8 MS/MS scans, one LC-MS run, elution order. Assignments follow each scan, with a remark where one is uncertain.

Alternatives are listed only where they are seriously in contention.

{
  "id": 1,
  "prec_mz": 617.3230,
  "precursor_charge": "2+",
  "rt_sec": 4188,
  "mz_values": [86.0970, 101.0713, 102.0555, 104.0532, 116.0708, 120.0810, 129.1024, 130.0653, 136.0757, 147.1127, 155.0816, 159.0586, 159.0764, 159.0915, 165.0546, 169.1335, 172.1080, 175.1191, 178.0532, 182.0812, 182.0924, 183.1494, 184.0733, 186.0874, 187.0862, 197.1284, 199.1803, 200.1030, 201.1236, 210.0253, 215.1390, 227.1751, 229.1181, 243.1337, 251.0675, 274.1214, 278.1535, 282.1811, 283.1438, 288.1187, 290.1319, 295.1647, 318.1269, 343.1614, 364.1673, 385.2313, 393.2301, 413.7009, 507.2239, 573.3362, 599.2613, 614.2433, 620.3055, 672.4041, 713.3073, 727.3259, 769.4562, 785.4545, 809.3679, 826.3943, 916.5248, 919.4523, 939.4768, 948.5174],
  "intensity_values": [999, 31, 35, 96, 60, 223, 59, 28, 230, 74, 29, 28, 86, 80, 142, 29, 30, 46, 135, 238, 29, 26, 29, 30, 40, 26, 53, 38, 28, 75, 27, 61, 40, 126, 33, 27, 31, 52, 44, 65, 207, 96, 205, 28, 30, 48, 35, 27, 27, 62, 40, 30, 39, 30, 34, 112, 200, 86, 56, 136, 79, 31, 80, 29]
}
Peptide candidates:
- QALDALLNDMK as its M+2 isotope	low
Annotated peaks: 86.0970 = L/I immonium | 104.0532 = M immonium | 147.1127 = y1 | 129.1024 = y1-18 | 620.3055 = y5 | 200.1030 = b2 | 919.4523 = y8 | 278.1535 = y2 | 101.0713 = a1 | 172.1080 = a2 | 182.0924 = b2-18 | 343.1614 = internal LND | 507.2239 = y4

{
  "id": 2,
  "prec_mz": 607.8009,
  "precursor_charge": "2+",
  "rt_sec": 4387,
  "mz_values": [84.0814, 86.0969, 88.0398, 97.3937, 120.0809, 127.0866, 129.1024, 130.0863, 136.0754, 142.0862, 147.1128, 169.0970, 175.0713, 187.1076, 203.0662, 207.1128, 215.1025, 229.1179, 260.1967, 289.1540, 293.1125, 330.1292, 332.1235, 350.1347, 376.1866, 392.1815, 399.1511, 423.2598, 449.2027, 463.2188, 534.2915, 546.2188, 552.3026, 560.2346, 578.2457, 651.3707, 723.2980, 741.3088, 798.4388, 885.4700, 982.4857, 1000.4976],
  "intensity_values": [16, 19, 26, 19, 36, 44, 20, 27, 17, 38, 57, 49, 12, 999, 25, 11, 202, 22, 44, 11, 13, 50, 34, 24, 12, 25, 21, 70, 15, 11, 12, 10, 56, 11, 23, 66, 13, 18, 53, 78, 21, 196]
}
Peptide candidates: unassigned

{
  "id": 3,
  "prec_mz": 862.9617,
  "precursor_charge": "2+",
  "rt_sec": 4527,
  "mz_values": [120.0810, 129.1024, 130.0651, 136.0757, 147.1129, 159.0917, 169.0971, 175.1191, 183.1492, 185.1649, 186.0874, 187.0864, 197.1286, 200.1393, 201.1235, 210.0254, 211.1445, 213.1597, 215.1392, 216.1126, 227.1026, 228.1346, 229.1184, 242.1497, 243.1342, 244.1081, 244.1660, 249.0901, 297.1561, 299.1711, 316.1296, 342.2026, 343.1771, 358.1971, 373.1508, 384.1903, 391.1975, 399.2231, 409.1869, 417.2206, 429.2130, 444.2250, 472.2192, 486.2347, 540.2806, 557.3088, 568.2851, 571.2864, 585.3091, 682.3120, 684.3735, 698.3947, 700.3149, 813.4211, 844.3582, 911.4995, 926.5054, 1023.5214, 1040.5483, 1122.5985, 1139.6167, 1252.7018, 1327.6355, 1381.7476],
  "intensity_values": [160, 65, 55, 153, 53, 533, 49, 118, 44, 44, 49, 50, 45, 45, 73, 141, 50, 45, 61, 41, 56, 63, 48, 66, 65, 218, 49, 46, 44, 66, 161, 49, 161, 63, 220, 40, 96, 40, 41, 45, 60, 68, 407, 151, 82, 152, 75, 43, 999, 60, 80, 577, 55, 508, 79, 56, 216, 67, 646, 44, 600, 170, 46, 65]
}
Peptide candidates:
- VGWEIVNLDLPANQR as its M+1 isotope	very high
PTMs: none
Matched intensity: 81%
Source protein: Acid ceramidase (PLOB_00018416, A0ABN8RH49)
Annotated peaks: 585.3091 = b5 | 1040.5483 = y9 | 1139.6167 = b10 | 698.3947 = y6 | 159.0917 = W immonium | 813.4211 = y7 | 472.2192 = b4 | 373.1508 = internal GWE | 244.1081 = internal GW | 926.5054 = y8 | 1252.7018 = y11 | 316.1296 = internal WE | 343.1771 = b3 | 557.3088 = a5 | 486.2347 = internal GWEI | 175.1191 = y1 | 684.3735 = b6 | 568.2851 = y5-17 | 201.1235 = internal LD-28 | 444.2250 = a4 | 1023.5214 = y9-17 | 129.1024 = a2 | 243.1342 = internal EI | 1381.7476 = y12 | 228.1346 = internal NL | 215.1392 = internal EI-28 | 429.2130 = internal WEI | 911.4995 = b8 | 211.1445 = internal LP | 186.0874 = internal AN | 169.0971 = internal PA | 342.2026 = internal EIV | 229.1184 = internal LD | 417.2206 = y3 | 213.1597 = internal IV | 200.1393 = internal NL-28 | 185.1649 = internal IV-28 | 183.1492 = internal LP-28 | 216.1126 = internal GW-28

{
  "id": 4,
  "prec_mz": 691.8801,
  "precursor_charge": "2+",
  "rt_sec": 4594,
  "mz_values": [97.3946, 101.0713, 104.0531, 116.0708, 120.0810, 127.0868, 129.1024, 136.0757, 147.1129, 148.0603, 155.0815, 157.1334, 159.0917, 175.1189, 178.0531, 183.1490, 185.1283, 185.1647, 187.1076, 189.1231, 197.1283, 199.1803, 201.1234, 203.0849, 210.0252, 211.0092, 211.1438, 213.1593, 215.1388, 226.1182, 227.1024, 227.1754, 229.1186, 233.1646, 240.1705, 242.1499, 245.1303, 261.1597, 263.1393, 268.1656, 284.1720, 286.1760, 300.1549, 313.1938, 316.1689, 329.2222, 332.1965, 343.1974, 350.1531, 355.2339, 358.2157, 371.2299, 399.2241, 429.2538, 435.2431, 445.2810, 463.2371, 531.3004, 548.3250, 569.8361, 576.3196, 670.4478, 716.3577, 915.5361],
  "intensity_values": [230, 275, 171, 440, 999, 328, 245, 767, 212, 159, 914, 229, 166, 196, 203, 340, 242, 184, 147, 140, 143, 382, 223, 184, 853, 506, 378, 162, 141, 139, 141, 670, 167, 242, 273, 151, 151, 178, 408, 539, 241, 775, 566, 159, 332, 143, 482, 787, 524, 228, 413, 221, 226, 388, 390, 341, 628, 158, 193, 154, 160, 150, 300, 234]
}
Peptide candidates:
- ALDVVENSLVGPLG	high
PTMs: none
Mass error: +0.3 ppm
Matched intensity: 18%
Source protein: Glycogen debranching enzyme (PLOB_00018572, A0ABN8RCC2)
Termini: one end was not made by the enzyme
Annotated peaks: 343.1974 = y4 | 286.1760 = y3 | 300.1549 = b3 | 268.1656 = y3-18 | 185.1283 = b2 | 157.1334 = a2 | 399.2241 = b4 | 371.2299 = a4 | 189.1231 = y2

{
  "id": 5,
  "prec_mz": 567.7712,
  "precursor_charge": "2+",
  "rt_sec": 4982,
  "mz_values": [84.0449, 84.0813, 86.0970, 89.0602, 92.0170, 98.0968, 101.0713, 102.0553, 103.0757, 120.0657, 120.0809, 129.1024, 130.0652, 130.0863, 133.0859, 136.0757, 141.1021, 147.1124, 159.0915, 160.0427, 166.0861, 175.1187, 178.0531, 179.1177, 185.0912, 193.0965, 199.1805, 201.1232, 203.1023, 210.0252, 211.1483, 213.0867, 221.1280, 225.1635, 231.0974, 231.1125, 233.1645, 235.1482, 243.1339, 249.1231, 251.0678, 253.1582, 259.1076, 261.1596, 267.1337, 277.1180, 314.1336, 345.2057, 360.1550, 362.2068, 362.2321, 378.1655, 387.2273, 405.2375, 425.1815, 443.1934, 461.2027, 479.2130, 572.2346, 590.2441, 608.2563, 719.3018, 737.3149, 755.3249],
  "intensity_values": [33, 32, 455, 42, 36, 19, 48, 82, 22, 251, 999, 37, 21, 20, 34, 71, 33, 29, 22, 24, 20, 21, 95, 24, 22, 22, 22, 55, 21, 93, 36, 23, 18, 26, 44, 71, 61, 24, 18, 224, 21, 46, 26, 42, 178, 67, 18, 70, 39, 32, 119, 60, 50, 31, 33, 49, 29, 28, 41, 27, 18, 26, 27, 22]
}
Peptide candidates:
- EFTTEFIFT	very high
PTMs: none
Mass error: -0.2 ppm
Matched intensity: 65%
Source protein: ZP domain-containing protein (PLOB_00047135, A0ABN8PSH2)
Termini: one end was not made by the enzyme
Annotated peaks: 120.0809 = F immonium | 86.0970 = L/I immonium | 120.0657 = y1 | 249.1231 = a2 | 267.1337 = y2 | 102.0553 = a1 | 277.1180 = b2 | 233.1645 = internal FI-28 | 378.1655 = b3 | 231.0974 = internal TE | 261.1596 = internal FI | 360.1550 = b3-18 | 84.0449 = E-18 immonium | 362.2068 = y3-18 | 461.2027 = b4-18 | 479.2130 = b4 | 590.2441 = b5-18 | 737.3149 = b6-18 | 259.1076 = b2-18 | 213.0867 = internal TE-18 | 755.3249 = b6 | 185.0912 = internal TT-18 | 203.1023 = internal TT | 608.2563 = b5

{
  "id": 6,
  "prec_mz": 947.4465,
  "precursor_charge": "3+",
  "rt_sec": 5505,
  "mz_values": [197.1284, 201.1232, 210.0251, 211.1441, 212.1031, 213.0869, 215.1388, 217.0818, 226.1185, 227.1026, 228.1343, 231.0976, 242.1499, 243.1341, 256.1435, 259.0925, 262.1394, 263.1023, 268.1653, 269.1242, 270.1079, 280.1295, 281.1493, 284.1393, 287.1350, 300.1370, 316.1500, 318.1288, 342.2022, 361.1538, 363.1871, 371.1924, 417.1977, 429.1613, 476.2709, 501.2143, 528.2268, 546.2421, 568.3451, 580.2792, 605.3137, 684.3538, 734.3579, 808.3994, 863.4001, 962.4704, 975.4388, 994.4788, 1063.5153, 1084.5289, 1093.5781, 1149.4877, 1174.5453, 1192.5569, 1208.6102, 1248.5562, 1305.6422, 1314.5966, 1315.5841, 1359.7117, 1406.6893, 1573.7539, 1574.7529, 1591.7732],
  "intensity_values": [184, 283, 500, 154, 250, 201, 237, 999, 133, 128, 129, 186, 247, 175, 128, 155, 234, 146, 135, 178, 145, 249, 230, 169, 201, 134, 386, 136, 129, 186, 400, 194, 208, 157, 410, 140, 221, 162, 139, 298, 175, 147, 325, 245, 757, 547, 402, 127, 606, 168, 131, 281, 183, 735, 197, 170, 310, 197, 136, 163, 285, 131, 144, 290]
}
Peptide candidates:
- SEVTESETSQAVGQTLETVEEELTDK as its M+1 isotope	very high
PTMs: none
Matched intensity: 63%
Source protein: PH domain-containing protein (PLOB_00000436, A0ABN8MN50)
Annotated peaks: 217.0818 = b2 | 863.4001 = y7 | 1192.5569 = y10 | 1063.5153 = y9 | 962.4704 = y8 | 476.2709 = y4 | 363.1871 = y3 | 316.1500 = b3 | 734.3579 = y6 | 1305.6422 = y11 | 1591.7732 = y14 | 1406.6893 = y12 | 201.1232 = internal VT | 1149.4877 = b11 | 215.1388 = internal TL | 262.1394 = y2 | 528.2268 = b5-18 | 417.1977 = b4 | 213.0869 = internal TE-18 | 287.1350 = internal SQA | 231.0976 = internal TE | 197.1284 = internal TL-18 | 1174.5453 = y10-18 | 269.1242 = internal SQA-18 | 605.3137 = y5 | 243.1341 = internal LE | 1248.5562 = b12 | 546.2421 = b5 | 259.0925 = internal EE | 1574.7529 = y14-17 | 318.1288 = internal TES | 1573.7539 = y14-18 | 228.1343 = internal AVG

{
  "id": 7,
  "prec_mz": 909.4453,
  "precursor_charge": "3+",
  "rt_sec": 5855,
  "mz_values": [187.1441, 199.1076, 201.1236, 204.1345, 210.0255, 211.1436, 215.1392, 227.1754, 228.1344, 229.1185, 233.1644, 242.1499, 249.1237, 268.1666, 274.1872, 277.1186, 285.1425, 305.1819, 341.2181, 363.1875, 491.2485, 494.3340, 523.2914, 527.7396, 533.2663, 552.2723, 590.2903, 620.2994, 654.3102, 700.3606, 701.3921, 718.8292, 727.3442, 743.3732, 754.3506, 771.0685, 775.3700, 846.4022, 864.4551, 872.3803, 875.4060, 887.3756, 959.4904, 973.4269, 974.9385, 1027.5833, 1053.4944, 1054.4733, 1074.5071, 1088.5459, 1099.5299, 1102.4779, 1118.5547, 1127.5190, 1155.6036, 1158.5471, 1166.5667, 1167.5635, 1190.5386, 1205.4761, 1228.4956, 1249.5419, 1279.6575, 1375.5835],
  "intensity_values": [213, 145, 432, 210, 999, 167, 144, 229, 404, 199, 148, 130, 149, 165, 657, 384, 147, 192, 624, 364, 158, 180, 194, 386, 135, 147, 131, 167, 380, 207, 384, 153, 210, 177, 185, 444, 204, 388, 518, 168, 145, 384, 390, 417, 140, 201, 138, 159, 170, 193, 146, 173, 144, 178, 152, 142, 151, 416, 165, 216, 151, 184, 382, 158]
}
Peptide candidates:
- AGAFEHQANQIADTAIQ(deam)LANAGGNTNK	moderate
- AGAFEHQANQIADTAIQLANAGGNTNK as its M+1 isotope	very low
Either deamidation, or the instrument picked a heavier isotope.
Source protein: Vinculin (PLOB_00004932, A0ABN8QBZ3)
Annotated peaks (best match): 1167.5635 = b11 | 959.4904 = y10 | 846.4022 = y9 | 527.7396 = b10^2 | 775.3700 = y8 | 1088.5459 = y11 | 754.3506 = b15-18^2 | 1054.4733 = b10 | 718.8292 = b14-18^2 | 875.4060 = b17-18^2 | 533.2663 = y5 | 590.2903 = y6

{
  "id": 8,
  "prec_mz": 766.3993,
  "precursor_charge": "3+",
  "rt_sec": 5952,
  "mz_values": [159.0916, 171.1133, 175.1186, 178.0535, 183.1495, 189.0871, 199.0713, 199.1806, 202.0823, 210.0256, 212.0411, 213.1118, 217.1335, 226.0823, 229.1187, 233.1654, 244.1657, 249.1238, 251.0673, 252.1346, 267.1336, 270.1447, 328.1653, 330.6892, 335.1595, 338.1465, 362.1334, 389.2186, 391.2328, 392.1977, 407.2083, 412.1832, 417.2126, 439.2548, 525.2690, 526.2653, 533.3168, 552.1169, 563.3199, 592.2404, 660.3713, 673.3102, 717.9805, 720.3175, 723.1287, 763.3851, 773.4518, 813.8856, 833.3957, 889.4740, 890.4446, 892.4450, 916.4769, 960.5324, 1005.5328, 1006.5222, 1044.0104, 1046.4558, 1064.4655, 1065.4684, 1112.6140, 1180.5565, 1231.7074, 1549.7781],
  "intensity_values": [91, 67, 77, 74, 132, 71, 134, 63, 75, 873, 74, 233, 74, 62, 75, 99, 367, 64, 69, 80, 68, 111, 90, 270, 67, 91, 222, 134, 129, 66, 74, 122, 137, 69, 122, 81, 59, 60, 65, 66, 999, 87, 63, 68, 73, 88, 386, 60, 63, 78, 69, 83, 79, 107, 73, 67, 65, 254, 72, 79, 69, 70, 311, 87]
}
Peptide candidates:
- ESYFTVEHAPFTLLPTAFPK as its M+2 isotope	high
PTMs: none
Matched intensity: 46%
Source protein: Glutathione synthetase (PLOB_00035305, A0ABN8S4V9)
Annotated peaks: 660.3713 = y6 | 773.4518 = y7 | 244.1657 = y2 | 1231.7074 = y11 | 330.6892 = y6^2 | 1046.4558 = b9-18 | 362.1334 = b3-18 | 417.2126 = internal APFT | 199.0713 = b2-18 | 391.2328 = y3 | 412.1832 = internal YFT | 270.1447 = internal PTA | 338.1465 = internal EHA | 252.1346 = internal PTA-18 | 1065.4684 = b9 M+1 | 1064.4655 = b9 | 189.0871 = a2 | 563.3199 = y5

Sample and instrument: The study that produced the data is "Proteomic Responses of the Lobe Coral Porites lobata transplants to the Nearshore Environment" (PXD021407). Derived from Porites lobata. Experimental condition: material: coral fragment; extract: host S9 post-mitochondrial protein fraction, tryptic digest. Digest: trypsin. Recorded with HCD fragmentation (instrument: Q Exactive).